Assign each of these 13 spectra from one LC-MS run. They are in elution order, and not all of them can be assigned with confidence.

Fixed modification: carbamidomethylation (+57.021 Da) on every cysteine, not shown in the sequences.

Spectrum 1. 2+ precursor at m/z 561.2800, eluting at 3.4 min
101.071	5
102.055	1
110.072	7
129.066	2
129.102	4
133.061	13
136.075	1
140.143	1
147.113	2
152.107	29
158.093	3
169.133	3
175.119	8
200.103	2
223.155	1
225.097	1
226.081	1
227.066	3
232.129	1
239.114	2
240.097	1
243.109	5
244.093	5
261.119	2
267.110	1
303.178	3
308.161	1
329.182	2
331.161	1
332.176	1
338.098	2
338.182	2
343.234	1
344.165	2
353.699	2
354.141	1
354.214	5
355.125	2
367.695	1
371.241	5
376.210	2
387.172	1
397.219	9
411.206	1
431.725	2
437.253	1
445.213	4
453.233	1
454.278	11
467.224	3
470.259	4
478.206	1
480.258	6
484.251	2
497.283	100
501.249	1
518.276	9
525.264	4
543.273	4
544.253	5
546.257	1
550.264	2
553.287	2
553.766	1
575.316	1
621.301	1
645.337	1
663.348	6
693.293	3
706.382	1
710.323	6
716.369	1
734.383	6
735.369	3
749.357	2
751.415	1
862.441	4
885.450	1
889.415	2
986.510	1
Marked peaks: no ion series assigned
Ranked matches: unknown

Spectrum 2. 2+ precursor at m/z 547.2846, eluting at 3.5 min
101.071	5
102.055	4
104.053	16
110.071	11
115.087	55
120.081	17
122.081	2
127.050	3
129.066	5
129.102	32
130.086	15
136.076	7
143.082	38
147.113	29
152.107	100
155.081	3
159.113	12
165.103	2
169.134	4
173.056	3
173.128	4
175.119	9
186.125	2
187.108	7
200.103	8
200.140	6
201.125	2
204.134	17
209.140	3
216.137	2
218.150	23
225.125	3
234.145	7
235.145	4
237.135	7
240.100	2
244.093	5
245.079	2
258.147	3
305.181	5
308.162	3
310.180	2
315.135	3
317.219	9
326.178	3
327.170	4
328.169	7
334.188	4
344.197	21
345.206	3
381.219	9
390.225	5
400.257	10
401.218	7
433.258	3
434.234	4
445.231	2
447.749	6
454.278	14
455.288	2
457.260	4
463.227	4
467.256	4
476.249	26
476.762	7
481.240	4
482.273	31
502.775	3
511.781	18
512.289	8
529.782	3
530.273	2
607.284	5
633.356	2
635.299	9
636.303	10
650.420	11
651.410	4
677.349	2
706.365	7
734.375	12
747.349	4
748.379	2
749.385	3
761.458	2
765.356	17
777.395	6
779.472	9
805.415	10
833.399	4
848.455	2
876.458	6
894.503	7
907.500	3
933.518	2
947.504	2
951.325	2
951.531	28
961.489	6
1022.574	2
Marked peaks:
147.113 y1
218.150 y2
317.219 y3
454.278 y4
390.225 y6 2+
476.249 y8 2+
143.082 b2
200.103 b3
129.102 y1-H2O
130.086 y1-NH3
200.140 y2-H2O
201.125 y2-NH3
381.219 y6-H2O 2+
876.458 y7-H2O
115.087 a2
244.093 AGD internal
433.258 K(+68.03)HV internal
463.227 EK(+68.03)H internal
102.055 imm. E
110.071 imm. H
Ranked matches:
1. AAGDEK(+68.03)HVAK - probable
Modifications: crotonylation on K6
Chemical formula: C47H76N14O16
Theoretical neutral mass: 1092.5564 Da
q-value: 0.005

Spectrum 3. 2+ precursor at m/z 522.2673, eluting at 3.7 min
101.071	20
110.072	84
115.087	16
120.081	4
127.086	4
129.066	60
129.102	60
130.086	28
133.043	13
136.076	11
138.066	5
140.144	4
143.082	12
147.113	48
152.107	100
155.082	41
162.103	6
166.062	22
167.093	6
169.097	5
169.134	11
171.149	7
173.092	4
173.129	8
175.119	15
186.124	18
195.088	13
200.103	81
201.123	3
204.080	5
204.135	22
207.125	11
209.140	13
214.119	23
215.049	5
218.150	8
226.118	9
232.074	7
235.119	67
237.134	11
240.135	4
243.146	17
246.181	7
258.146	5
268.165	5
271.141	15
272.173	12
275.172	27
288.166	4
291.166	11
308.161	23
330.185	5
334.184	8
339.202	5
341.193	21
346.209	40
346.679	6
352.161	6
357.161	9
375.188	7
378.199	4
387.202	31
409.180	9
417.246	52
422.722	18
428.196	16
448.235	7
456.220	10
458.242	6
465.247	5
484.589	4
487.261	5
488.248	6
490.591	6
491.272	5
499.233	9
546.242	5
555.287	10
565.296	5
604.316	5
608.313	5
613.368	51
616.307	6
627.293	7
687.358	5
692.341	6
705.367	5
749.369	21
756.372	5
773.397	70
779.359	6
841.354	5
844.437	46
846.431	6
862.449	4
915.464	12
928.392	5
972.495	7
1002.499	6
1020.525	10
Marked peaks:
147.113 y1
218.150 y2
275.172 y3
346.209 y4
417.246 y5
613.368 y6
773.397 y7
387.202 y7 2+
844.437 y8
422.722 y8 2+
458.242 y9 2+
972.495 y10
129.066 b2
200.103 b3
271.141 b4
627.293 b6
129.102 y1-H2O
130.086 y1-NH3
201.123 y2-NH3
258.146 y3-NH3
756.372 y7-NH3
101.071 a2
243.146 a4
339.202 K(+68.03)AA internal
428.196 ACK(+68.03) internal
499.233 AACK(+68.03) internal
133.043 imm. C(cam)
Ranked matches:
1. AGAACK(+68.03)AAGAK - confident
Modifications: crotonylation on K6
Chemical formula: C43H74N14O14S
Theoretical neutral mass: 1042.5230 Da
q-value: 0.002

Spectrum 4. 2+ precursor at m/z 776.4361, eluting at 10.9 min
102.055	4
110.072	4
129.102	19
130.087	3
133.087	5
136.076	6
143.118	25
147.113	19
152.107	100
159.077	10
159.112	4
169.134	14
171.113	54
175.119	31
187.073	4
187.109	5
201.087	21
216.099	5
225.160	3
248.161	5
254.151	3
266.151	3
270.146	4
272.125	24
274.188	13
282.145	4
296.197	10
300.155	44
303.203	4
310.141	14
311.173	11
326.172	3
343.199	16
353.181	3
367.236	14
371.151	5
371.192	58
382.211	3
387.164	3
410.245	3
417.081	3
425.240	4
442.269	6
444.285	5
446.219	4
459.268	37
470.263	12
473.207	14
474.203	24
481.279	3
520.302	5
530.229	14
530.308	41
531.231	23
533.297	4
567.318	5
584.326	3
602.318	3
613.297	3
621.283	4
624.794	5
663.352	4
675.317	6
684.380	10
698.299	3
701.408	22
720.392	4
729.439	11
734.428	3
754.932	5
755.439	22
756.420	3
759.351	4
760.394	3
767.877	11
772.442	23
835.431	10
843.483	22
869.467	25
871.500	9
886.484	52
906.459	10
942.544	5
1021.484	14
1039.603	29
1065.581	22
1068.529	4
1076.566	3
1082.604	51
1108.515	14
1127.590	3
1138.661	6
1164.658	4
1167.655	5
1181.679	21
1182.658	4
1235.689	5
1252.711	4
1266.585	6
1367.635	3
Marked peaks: no ion series assigned
Ranked matches: unassigned

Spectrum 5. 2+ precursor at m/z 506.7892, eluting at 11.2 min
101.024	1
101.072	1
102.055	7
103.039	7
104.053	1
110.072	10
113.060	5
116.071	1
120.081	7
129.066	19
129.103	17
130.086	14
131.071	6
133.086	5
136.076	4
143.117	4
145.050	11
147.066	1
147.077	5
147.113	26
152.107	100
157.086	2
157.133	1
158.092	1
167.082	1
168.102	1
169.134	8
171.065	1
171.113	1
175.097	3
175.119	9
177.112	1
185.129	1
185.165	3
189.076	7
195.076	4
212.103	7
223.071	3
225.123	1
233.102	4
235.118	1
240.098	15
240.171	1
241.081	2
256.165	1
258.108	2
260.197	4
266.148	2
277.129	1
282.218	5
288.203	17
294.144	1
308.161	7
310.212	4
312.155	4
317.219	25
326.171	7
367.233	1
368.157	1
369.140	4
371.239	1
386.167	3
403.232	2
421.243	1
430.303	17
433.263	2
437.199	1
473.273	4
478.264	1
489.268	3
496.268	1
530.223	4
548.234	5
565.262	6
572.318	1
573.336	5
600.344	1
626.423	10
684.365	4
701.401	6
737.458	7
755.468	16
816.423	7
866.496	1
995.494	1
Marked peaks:
147.113 y1
260.197 y2
317.219 y3
430.303 y4
626.423 y5
755.468 y6
258.108 b2
129.103 y1-H2O
130.086 y1-NH3
737.458 y6-H2O
866.496 y7-NH3
433.263 y7-H2O 2+
240.098 b2-H2O
241.081 b2-NH3
369.140 b3-H2O
565.262 b4-H2O
102.055 a1
367.233 K(+68.03)LG internal
101.072 imm. Q
Ranked matches:
1. EQEK(+68.03)LGIK - confident
Modifications: crotonylation on K4
Chemical formula: C45H77N11O15
Theoretical neutral mass: 1011.5601 Da
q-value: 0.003

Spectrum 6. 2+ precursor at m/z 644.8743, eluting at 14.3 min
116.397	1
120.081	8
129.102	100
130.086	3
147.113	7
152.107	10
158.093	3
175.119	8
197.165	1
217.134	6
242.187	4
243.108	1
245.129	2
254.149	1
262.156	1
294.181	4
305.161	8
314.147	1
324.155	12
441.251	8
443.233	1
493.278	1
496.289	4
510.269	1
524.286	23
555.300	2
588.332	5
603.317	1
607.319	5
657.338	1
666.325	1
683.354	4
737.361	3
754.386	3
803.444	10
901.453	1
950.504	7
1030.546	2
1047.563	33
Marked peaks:
147.113 y1
294.181 y2
493.278 y4
607.319 y5
803.444 y6
950.504 y7
1047.563 y8
524.286 y8 2+
588.332 y9 2+
242.187 b2
129.102 y1-H2O
130.086 y1-NH3
1030.546 y8-NH3
314.147 NQA internal
441.251 PFK(+68.03) internal
510.269 K(+68.03)NQA internal
683.354 PFK(+68.03)NQ internal
754.386 PFK(+68.03)NQA internal
120.081 imm. F
Ranked matches:
1. IKPFK(+68.03)NQAFK - confident
Modifications: crotonylation on K5
Chemical formula: C63H97N15O14
Theoretical neutral mass: 1287.7339 Da
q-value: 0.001

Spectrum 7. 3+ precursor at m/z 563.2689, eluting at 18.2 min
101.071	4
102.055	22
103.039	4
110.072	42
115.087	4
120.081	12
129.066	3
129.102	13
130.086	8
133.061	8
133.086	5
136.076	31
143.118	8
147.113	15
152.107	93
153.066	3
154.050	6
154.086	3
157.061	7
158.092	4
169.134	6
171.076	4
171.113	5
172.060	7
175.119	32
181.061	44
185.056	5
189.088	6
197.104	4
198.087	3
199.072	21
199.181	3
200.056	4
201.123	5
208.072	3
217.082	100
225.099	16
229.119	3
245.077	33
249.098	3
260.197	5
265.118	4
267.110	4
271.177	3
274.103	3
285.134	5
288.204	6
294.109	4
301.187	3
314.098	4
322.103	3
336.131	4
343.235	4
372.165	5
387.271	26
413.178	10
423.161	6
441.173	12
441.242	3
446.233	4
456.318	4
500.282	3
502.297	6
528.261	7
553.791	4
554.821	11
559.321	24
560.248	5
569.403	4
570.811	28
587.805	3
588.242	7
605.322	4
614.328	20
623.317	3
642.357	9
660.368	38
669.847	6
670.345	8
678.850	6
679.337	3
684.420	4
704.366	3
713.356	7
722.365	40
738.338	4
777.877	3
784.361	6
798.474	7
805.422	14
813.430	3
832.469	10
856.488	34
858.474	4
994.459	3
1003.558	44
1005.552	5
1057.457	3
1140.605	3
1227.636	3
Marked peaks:
175.119 y1
288.204 y2
387.271 y3
502.297 y4
559.321 y5
660.368 y6
856.488 y7
1003.558 y8
570.811 y9 2+
614.328 y10 2+
678.850 y11 2+
722.365 y12 2+
245.077 b2
158.092 y1-NH3
271.177 y2-NH3
642.357 y6-H2O
605.322 y10-H2O 2+
669.847 y11-H2O 2+
713.356 y12-H2O 2+
777.877 y13-H2O 2+
314.098 b3-H2O
217.082 a2
197.104 SH-CO internal
225.099 SH internal
274.103 TGD internal
285.134 HF internal
372.165 SHF internal
441.173 SESH internal
102.055 imm. E
110.072 imm. H
120.081 imm. F
670.345 y11-H2O 2+ M+1
Ranked matches:
1. DESESHFK(+68.03)TGDVLR - confident
Modifications: crotonylation on K8
Chemical formula: C72H110N20O27
Theoretical neutral mass: 1686.7849 Da
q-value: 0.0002

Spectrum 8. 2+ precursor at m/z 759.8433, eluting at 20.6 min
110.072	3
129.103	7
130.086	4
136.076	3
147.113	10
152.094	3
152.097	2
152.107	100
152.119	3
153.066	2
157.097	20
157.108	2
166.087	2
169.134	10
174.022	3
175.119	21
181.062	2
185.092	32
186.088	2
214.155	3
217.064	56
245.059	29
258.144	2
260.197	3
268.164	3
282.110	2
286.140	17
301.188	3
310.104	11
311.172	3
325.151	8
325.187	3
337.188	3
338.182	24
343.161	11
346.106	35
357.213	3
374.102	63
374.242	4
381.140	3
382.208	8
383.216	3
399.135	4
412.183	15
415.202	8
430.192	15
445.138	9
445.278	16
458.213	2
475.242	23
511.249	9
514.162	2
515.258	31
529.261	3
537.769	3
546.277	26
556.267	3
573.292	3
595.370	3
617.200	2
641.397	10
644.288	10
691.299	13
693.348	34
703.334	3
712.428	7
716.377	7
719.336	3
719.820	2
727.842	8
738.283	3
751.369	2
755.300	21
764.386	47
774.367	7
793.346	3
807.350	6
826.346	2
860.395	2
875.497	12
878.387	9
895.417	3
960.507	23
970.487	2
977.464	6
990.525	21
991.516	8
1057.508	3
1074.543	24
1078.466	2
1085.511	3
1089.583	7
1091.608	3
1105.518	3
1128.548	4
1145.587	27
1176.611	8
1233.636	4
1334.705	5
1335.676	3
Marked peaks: no ion series assigned
Ranked matches: no reliable match

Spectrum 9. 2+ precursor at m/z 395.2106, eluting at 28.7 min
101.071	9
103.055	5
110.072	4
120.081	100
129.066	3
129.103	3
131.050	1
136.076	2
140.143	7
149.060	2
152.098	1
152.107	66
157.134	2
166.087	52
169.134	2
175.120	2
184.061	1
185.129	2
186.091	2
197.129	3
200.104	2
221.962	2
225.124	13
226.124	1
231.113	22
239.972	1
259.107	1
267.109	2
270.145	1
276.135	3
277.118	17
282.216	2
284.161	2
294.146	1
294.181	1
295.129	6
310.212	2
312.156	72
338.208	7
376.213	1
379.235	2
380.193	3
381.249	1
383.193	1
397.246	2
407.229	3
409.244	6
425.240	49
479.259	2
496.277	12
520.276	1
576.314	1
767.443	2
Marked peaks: no ion series assigned
Ranked matches: unidentified

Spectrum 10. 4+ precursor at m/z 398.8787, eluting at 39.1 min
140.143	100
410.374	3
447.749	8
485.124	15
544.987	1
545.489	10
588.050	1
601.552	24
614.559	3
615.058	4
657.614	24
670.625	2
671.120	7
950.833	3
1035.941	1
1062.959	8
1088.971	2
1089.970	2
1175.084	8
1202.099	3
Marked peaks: no ion series assigned
Ranked matches: no peptide assigned

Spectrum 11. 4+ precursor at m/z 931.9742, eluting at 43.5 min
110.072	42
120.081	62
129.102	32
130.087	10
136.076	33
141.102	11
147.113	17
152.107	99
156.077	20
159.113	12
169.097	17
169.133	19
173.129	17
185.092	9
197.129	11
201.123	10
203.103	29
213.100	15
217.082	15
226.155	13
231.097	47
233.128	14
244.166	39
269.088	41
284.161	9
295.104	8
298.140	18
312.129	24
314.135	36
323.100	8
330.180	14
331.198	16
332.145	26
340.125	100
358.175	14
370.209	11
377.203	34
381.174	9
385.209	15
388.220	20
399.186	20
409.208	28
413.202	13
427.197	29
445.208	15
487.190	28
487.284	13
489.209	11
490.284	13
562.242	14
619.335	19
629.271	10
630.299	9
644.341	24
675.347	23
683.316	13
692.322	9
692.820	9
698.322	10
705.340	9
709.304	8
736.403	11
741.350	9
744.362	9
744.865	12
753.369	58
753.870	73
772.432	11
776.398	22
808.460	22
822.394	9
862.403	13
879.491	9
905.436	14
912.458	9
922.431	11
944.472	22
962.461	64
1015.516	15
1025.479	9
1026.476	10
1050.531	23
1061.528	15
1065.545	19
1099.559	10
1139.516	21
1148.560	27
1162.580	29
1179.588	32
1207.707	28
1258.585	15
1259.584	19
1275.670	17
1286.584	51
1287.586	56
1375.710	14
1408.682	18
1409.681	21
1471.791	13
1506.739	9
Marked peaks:
147.113 y1
644.341 y6
772.432 y7
944.472 y9
1015.516 y10
1162.580 y11
1275.670 y12
1471.791 y14
736.403 y14 2+
1050.531 y20 2+
231.097 b2
332.145 b3
129.102 y1-H2O
130.087 y1-NH3
314.135 b3-H2O
413.202 b4-H2O
203.103 a2
385.209 SK(+68.03)T internal
629.271 PATNMN internal
110.072 imm. H
120.081 imm. F
Ranked matches:
1. TETVSK(+68.03)TLADNFHIPATNMNPVIFAGDKPGQNTK - probable
Modifications: crotonylation on K6
Chemical formula: C164H258N44O53S
Theoretical neutral mass: 3723.8567 Da
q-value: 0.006
Probably co-isolated: TDTFLFHYNFPPYSVGETGMVGSPK [z=3] - b2 217.082, y2 244.166, y3 331.198, y4 388.220, y5 487.284, y7 675.347, y8 776.398, y9 905.436, y10 962.461, b8 1025.479, y11 1061.528, b9 1139.516, y12 1148.560, b10 1286.584, y14 1408.682

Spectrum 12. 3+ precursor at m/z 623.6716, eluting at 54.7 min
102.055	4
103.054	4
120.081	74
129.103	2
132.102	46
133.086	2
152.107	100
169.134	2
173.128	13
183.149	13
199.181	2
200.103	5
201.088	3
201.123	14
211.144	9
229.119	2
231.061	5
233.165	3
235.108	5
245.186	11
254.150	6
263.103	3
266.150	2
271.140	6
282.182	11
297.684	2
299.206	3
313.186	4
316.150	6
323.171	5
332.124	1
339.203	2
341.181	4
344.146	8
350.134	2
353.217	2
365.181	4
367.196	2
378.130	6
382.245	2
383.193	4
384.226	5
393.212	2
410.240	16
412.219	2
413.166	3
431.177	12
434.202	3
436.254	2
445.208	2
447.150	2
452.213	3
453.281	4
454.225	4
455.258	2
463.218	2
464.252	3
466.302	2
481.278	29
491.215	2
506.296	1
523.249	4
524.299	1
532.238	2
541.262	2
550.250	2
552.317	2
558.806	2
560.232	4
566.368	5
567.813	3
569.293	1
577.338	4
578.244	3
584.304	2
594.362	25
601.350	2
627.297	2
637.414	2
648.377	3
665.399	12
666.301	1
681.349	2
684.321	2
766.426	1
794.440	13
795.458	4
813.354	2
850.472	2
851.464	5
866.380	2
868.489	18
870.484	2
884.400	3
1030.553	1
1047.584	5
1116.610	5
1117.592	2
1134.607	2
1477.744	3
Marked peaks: no ion series assigned
Ranked matches: no peptide assigned

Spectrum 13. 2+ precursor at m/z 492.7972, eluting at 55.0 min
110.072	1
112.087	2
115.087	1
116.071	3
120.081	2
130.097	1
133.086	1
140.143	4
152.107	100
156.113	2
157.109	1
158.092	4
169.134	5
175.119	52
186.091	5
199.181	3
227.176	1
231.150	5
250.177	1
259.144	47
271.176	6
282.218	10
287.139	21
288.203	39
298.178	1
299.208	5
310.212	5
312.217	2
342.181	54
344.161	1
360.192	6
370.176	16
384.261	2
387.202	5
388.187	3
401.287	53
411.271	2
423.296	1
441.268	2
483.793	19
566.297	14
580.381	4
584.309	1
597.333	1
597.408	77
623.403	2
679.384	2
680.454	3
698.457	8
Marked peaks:
175.119 y1
288.203 y2
401.287 y3
370.176 b2
584.309 b4
157.109 y1-H2O
158.092 y1-NH3
271.176 y2-NH3
384.261 y3-NH3
597.408 y5-H2O
299.208 y5-H2O 2+
566.297 b4-H2O
679.384 b5-H2O
342.181 a2
483.793 precursor-H2O 2+
199.181 II-CO internal
227.176 II internal
282.218 K(+68.03)L-CO internal
310.212 K(+68.03)L internal
112.087 imm. R-NH3
Ranked matches:
1. (+42.01)-MK(+68.03)LTIIR - unlikely

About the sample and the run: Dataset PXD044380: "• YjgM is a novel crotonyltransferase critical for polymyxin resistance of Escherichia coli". The biological source of the sample is Escherichia coli. Sample details: material: whole-cell protein; genotype: wild type; extract: crotonyl-lysine peptide enrichment. Enzyme: trypsin. The fragmentation method was HCD, and the measurements were made on Q Exactive.